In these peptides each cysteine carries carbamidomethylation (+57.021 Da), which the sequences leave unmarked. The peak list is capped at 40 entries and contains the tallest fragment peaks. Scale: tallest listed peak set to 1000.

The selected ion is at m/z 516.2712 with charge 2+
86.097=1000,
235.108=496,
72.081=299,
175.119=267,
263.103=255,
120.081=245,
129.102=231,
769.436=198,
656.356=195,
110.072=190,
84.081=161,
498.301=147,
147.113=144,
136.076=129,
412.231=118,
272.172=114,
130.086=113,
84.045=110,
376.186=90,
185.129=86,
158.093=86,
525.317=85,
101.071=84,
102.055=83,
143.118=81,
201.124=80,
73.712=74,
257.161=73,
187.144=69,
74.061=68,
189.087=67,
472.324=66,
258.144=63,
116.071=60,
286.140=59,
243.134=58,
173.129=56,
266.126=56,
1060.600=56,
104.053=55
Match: DFIMIHQK
Chance of being right: 99%
Next best: nothing close
Elemental formula: C47H74N12O12S
Calculated mass: 1030.5270 Da
Mass error: +0.8 ppm
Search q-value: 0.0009
Species: Nematostella vectensis
Neutral mass: 1030.528 Da
Ions assigned:
84.05: Q-NH3 immonium
84.08: K-NH3 immonium
86.10: L/I immonium
101.07: Q immonium
104.05: M immonium
110.07: H immonium
120.08: F immonium
129.10: y1-H2O
130.09: y1-NH3
147.11: y1
235.11: a2
257.16: y2-H2O
258.14: y2-NH3
263.10: b2
266.13: int HQ
376.19: b3
412.23: y3
525.32: y4
656.36: y5
769.44: y6

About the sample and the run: The material is from Nematostella vectensis. The digest was prepared with trypsin. Mass spectrometer: Q Exactive. Note that fragments of known charge are reported as if singly charged.